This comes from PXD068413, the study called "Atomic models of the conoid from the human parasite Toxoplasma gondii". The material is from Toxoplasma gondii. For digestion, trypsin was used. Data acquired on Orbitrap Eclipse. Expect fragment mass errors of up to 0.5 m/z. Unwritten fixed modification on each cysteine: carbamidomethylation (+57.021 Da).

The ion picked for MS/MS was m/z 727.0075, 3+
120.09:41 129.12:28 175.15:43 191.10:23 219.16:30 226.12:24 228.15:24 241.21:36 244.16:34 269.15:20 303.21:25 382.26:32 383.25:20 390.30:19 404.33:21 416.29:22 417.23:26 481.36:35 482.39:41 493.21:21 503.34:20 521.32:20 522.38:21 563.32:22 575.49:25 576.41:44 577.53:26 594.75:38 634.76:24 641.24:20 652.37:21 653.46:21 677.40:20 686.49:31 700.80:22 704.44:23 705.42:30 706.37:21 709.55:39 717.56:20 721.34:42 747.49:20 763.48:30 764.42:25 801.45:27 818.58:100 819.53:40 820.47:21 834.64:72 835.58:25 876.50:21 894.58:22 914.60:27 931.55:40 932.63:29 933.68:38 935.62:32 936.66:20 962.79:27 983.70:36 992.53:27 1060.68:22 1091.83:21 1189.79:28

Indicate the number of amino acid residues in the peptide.
Length: 18 residues.

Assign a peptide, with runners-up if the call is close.
AFGACQQLNEELNQCIQR
Certainty: 0.99
Alternatives: none close

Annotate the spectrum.
120.09 immonium F, 175.15 y1, 191.10 a2, 219.16 b2, 303.21 y2, 416.29 y3, 576.41 y4, 652.37 y10²⁺, 686.49 y5-H2O, 704.44 y5, 721.34 prec-H2O³⁺, 763.48 b7, 801.45 y6-NH3, 818.58 y6, 819.53 y6+i, 876.50 b8, 914.60 y7-NH3, 931.55 y7, 932.63 y7+i, 1060.68 y8, 1189.79 y9

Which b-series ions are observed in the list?
b2, b7 and b8.

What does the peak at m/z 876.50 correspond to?
For m/z 876.50, the assignment is b8: the first 8 residues (AFGACQQL), charge 1+.